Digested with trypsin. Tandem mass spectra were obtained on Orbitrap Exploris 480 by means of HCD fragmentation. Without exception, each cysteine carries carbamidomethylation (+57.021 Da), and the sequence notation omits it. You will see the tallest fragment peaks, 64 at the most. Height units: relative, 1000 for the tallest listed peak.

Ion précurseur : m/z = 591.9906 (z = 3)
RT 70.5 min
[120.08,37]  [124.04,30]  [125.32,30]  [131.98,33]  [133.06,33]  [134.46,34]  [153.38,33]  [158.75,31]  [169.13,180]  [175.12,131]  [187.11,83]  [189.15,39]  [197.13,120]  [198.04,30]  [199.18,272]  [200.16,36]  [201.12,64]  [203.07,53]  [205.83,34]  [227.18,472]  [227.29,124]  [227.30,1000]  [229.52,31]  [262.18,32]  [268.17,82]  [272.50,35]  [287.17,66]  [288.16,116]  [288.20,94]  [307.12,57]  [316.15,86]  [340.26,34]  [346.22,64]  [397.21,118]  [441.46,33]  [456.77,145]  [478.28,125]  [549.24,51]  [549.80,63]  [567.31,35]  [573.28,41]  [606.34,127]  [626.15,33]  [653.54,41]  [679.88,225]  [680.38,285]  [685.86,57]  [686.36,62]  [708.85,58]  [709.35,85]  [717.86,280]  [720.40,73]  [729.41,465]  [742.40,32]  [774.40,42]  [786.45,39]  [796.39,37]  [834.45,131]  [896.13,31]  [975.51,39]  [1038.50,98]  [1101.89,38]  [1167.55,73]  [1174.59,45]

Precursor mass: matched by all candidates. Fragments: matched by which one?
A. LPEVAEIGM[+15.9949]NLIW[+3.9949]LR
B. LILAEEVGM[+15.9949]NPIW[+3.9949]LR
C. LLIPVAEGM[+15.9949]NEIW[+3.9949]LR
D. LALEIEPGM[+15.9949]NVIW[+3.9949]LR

C

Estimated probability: 90%
Matched peaks: 227.18 = b2, 717.86 = y12++, 199.18 = a2, 175.12 = y1, 834.45 = y6, 478.28 = y3, 397.21 = PVAE internal, 1038.50 = y8, 288.20 = y2, 709.35 = y12-NH3++, 268.17 = PVA internal, 720.40 = y5, 1167.55 = y9, 686.36 = y12-CH4SO++ isotope, 708.85 = y12-H2O++, 685.86 = y12-CH4SO++, 1174.59 = y10-CH4SO, 774.40 = y13++, 340.26 = b3, 742.40 = y13-CH4SO++